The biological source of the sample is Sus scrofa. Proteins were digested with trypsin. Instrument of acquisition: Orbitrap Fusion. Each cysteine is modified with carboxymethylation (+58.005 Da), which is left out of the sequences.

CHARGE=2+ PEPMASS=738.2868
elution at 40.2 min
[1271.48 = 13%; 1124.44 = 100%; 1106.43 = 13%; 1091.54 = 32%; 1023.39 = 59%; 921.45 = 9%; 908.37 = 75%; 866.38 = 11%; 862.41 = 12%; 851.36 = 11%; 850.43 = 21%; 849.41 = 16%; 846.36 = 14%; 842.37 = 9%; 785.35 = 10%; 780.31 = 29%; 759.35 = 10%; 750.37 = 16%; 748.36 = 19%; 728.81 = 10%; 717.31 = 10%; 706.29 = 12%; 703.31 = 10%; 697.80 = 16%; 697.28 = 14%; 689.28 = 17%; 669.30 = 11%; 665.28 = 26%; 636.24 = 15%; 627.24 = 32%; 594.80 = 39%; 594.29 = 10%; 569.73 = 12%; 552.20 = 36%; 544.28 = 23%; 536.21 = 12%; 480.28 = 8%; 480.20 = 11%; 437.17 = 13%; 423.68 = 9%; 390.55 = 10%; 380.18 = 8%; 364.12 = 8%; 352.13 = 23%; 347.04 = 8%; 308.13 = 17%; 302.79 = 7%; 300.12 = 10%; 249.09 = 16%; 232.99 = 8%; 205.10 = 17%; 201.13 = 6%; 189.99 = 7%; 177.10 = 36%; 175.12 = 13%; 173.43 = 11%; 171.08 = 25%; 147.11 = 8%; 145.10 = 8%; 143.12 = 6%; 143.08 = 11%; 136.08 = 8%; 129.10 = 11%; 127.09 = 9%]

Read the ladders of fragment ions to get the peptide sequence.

The precursor has m/z 738.2868 and charge 2+, which gives a neutral mass of 1474.559 Da.

With water plus a proton (19.018) as the starting point, the y ladder from the C-terminus reads:
y1 147.11: +128.09 = K
y2 308.13: +161.02 = C(+58.01)
y3 437.17: +129.04 = E
y4 552.20: +115.03 = D
y5 665.28: +113.08 = L/I
y6 780.31: +115.03 = D
y? 908.37: +128.06 = possibly Q, or A + G
y? 1023.39: +115.02 = perhaps D
y? 1124.44: +101.05 = T
y? 1271.48: +147.04 = M(+15.99)
Taking the last y ion from MH+ leaves 204.09 = possibly F + G

The b ladder begins at 1.007 (a proton) and is read from the N-terminus:
b2 205.10: +204.09 = possibly F + G
b3 352.13: +147.03 = M(+15.99)

Reading, N- to C-terminus: <204.09>M(ox)T<115.02><128.06>DLDECK (unresolved stretches are given as masses). Mass does not tell L from I, so L stands for either.

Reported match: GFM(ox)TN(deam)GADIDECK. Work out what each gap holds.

204.09 = GF (calculated 204.090)
115.02 = N(deam) (calculated 115.027)
128.06 = GA (calculated 128.059)
Total: 1474.559 Da calculated, 1474.559 Da from the precursor.

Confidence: confident, 99%
Fragment annotation: 129.10 [y1-H2O]; 147.11 [y1]; 177.10 [a2]; 205.10 [b2]; 249.09 [internal M(ox)T]; 308.13 [y2]; 352.13 [b3]; 364.12 [internal M(ox)TN(deam)]; 437.17 [y3]; 552.20 [y4]; 627.24 [y11-H2O++]; 636.24 [y11++]; 665.28 [y5]; 706.29 [precursor-CH4SO++]; 780.31 [y6]; 908.37 [y8]; 1023.39 [y9]; 1106.43 [y10-H2O]; 1124.44 [y10]; 1271.48 [y11]